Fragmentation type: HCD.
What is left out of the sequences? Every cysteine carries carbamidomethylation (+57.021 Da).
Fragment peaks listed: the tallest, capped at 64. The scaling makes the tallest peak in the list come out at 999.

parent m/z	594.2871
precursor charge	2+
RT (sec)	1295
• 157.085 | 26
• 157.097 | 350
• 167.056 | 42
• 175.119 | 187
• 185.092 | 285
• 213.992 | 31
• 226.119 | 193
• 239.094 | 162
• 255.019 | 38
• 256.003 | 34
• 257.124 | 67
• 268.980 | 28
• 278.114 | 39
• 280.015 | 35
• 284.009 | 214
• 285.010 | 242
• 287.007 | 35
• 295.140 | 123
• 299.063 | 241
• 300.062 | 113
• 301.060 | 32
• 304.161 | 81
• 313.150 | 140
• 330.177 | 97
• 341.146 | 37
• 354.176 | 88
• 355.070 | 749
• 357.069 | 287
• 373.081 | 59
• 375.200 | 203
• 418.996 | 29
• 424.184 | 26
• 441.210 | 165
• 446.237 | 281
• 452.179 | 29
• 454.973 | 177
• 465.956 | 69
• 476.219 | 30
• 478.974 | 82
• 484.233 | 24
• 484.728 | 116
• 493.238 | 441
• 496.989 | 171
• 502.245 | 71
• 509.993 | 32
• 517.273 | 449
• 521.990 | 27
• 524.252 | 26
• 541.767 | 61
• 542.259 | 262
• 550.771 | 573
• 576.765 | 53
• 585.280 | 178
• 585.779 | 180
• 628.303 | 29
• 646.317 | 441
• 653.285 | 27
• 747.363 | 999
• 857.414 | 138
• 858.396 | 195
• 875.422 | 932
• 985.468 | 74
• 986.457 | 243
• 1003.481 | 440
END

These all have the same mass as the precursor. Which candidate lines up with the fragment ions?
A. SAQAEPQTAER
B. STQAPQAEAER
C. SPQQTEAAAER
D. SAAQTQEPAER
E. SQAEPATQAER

The answer is C. b and y ion matches: 4 for A, 4 for B, 15 for C, 4 for D and 4 for E.

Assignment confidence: 99%
Interpreted peaks: 747.363 y7, 875.422 y8, 550.771 y10²⁺, 517.273 y5, 646.317 y6, 493.238 y9-H2O²⁺, 1003.481 y9, 157.097 a2, 185.092 b2, 446.237 y4, 542.259 b5, 986.457 y9-NH3, 375.200 y3, 858.396 y8-NH3, 226.119 internal PQ, 175.119 y1, 585.779 parent-NH3²⁺, 585.280 parent-H2O²⁺, 441.210 b4, 313.150 b3, 857.414 y8-H2O, 295.140 b3-H2O, 354.176 internal PQQ, 304.161 y2, 985.468 y9-H2O, 502.245 y9²⁺, 257.124 internal QQ, 541.767 y10-H2O²⁺, 628.303 y6-H2O, 653.285 b6-H2O, 524.252 b5-H2O, 424.184 b4-NH3